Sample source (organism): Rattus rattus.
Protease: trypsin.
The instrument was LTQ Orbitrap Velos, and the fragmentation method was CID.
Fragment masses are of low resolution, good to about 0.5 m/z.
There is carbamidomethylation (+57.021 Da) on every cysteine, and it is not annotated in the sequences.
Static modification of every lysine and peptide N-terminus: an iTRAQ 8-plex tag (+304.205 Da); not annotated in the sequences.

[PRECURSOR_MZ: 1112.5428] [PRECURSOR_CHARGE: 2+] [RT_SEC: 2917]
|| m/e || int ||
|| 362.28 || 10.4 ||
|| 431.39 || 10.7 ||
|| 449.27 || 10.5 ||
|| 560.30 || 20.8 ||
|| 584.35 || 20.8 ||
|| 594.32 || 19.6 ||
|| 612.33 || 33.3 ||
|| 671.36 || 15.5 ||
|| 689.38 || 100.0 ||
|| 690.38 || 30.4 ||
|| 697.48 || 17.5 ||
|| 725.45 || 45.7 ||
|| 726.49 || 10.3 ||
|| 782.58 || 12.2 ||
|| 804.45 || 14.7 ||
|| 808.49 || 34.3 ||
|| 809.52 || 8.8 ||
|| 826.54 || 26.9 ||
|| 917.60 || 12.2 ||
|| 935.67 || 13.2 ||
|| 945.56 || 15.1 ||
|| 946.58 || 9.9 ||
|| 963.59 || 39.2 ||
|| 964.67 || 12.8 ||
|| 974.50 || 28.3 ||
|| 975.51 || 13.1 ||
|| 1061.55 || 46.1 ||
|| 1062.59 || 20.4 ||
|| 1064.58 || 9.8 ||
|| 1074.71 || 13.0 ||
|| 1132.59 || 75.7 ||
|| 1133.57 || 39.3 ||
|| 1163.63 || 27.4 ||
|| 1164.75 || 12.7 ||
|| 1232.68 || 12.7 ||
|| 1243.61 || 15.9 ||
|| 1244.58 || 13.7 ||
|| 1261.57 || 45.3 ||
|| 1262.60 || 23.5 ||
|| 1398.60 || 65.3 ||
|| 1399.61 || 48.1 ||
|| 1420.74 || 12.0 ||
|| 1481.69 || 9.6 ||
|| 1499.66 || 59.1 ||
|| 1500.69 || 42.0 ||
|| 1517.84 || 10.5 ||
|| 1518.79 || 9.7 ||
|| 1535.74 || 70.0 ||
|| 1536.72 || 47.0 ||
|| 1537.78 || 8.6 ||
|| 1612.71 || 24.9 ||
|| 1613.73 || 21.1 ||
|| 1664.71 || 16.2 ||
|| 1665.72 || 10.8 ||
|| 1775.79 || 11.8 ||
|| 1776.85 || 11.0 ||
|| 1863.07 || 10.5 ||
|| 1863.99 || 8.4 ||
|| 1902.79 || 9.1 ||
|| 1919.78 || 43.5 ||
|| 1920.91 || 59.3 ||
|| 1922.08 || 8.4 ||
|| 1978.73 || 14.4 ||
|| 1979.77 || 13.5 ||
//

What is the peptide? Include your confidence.
GSYLTHEASGLDEQGEAR
Est. probability: 0.99
Next best: n/a

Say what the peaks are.
y6 = 689.38 | y11 = 1132.59 | b12 = 1535.74 | y13 = 1398.60 | y14 = 1499.66 | y13 M+1 = 1399.61 | b12 M+1 = 1536.72 | y10 = 1061.55 | b4 = 725.45 | y12 = 1261.57 | y14 M+1 = 1500.69 | y11 M+1 = 1133.57 | b6 = 963.59 | b5-18 = 808.49 | b3 = 612.33 | y6 M+1 = 690.38 | y9 = 974.50 | b8 = 1163.63 | b5 = 826.54 | y15 = 1612.71 | y12 M+1 = 1262.60 | y15 M+1 = 1613.73 | a3 = 584.35 | y5 = 560.30 | y10 M+1 = 1062.59 | b3-18 = 594.32 | a4 = 697.48 | b13 = 1664.71 | y12-18 = 1243.61 | y6-18 = 671.36 | b6-18 = 945.56 | y7 = 804.45 | y9 M+1 = 975.51 | b7-18 = 1074.71 | b6 M+1 = 964.67 | b8 M+1 = 1164.75 | b9-18 = 1232.68 | y8 = 917.60 | b11 = 1420.74 | y16 = 1775.79 | y16 M+1 = 1776.85 | b13 M+1 = 1665.72 | b2-18 = 431.39 | y17 = 1863.07 | b2 = 449.27 | b12-18 = 1517.84 | b1 = 362.28 | b4 M+1 = 726.49 | b6-18 M+1 = 946.58 | a7 = 1064.58 | b12-18 M+1 = 1518.79 | y14-18 = 1481.69 | b5-18 M+1 = 809.52 | y17 M+1 = 1863.99

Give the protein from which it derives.
Cell adhesion molecule 4 (Cadm4, Q1WIM1, Rattus norvegicus), residues 353 to 370.

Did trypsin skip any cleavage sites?
None were missed.

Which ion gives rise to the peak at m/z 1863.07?
Identity of m/z 1863.07: y17 - the last 17 residues (SYLTHEASGLDEQGEAR), charge 1+.

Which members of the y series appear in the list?
y5, y6, y7, y8, y9, y10, y11, y12, y13, y14, y15, y16 and y17.